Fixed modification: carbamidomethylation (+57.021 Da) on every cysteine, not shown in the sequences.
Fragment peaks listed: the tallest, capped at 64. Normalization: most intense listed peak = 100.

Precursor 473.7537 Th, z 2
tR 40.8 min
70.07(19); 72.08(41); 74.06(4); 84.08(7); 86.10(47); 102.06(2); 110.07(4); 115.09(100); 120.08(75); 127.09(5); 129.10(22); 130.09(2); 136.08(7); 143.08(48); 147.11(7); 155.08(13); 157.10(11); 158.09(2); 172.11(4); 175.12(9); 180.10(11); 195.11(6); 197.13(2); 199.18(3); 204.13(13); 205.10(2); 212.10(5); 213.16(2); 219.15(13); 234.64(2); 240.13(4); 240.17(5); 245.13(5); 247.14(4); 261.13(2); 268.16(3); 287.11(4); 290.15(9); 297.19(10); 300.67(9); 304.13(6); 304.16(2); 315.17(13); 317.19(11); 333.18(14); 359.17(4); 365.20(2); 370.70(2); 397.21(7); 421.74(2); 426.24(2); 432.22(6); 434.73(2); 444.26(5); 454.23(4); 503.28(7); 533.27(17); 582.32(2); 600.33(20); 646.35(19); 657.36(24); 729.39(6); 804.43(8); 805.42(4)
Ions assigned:
| m/z | ion |
|---|---|
| 70.07 | imm(P) |
| 72.08 | imm(V) |
| 84.08 | imm(K-17) |
| 86.10 | imm(L/I) |
| 102.06 | imm(E) |
| 115.09 | a1 |
| 120.08 | imm(F) |
| 127.09 | int(GP-28) |
| 129.10 | y1-18 |
| 130.09 | y1-17 |
| 143.08 | b1 |
| 147.11 | y1 |
| 155.08 | int(GP) |
| 204.13 | y2 |
| 205.10 | int(FG) |
| 212.10 | int(GPG) |
| 268.16 | int(PGI) |
| 290.15 | b2 |
| 300.67 | y6^2+ |
| 315.17 | y3-18 |
| 333.18 | y3 |
| 359.17 | int(FGPG) |
| 397.21 | int(PGIE) |
| 454.23 | int(PGIEG) |
| 503.28 | y5 |
| 582.32 | y6-18 |
| 600.33 | y6 |
| 657.36 | y7 |
| 804.43 | y8 |
Proposed peptide: (carb)-VFGPGIEGK
Match probability: 0.99
Modified residues: carbamylation on the N-terminus; Calculated monoisotopic mass: 945.4920 Da; Error: +0.9 ppm; Bond coverage: 7 of 8; Species: Homo sapiens; Residues the ladder does not order: G5-I6

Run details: Organism of origin: Homo sapiens. Conditions of this sample: material: lung tissue; clinical group: lung squamous cell carcinoma tumor; method: label-free LC-MS/MS, Q Exactive, basic reversed-phase fractionation; fraction: bRPLC fraction 10. The peptides come from proteins digested with trypsin. Fragmented by HCD.